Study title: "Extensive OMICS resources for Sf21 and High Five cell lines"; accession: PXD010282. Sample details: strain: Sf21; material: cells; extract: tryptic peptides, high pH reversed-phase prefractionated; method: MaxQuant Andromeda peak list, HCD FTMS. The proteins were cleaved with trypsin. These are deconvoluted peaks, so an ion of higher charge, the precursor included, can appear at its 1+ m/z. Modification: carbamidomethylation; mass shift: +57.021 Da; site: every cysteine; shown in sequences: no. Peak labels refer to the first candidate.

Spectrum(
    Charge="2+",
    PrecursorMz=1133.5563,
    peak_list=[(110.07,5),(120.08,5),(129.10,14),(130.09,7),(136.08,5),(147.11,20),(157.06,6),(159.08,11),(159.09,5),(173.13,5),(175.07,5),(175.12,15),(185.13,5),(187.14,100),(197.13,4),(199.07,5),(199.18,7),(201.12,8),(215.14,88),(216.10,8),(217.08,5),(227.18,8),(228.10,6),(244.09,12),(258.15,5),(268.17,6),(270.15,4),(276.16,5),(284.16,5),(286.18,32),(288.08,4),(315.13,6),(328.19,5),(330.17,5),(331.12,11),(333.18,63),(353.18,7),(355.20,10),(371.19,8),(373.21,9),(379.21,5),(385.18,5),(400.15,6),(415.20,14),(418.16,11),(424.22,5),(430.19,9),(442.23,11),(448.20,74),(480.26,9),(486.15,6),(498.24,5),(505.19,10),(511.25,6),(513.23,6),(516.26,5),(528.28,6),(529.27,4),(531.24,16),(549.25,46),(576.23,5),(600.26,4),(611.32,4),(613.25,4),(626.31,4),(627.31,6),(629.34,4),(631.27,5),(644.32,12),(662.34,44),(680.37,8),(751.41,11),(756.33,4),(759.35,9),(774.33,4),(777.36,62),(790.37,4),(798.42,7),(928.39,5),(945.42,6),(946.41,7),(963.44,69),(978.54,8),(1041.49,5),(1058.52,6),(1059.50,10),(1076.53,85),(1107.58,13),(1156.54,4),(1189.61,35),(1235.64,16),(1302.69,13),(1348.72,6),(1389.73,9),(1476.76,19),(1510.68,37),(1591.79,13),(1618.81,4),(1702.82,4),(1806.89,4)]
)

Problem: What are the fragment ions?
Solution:
187.14 → a_2
215.14 → b_2
1076.53 → y_9
448.20 → y_4
963.44 → y_8
333.18 → y_3
777.36 → y_7
549.25 → y_5
662.34 → y_6
1189.61 → y_10
286.18 → b_3
147.11 → y_1
1476.76 → y_13
531.24 → y_5-H2O
415.20 → int LWD
129.10 → y_1-H2O
1302.69 → y_11
1591.79 → y_14
244.09 → int QD
644.32 → y_6-H2O
418.16 → int SSQD
159.08 → int AS
331.12 → int SQD
442.23 → b_5-H2O
355.20 → b_4-H2O
1059.50 → b_11-H2O
430.19 → y_4-H2O
759.35 → y_7-H2O
373.21 → b_4
1389.73 → y_12
201.12 → int SL
216.10 → int SQ
227.18 → int LI
946.41 → b_10-H2O
130.09 → y_1-NH3
199.18 → int LI-CO
268.17 → b_3-H2O
1058.52 → y_9-H2O
528.28 → int ILWD
157.06 → int SS-H2O
175.07 → int SS
258.15 → y_2-H2O
330.17 → int DLT
159.09 → imm W
276.16 → y_2
199.07 → int TN[Deamidated]-H2O
185.13 → int LA
173.13 → int SL-CO
217.08 → int TN[Deamidated]
197.13 → b_2-H2O
1702.82 → y_15-NH3
1806.89 → y_16

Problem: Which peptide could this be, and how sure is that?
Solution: TLASSSQDSSLILWDLTN[Deamidated]GEK
Match probability: 99%

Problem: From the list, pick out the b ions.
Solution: b2, b3 and b4.

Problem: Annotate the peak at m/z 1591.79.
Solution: Identity of m/z 1591.79: y_14 - the last 14 residues (DSSLILWDLTNGEK), charge 1+.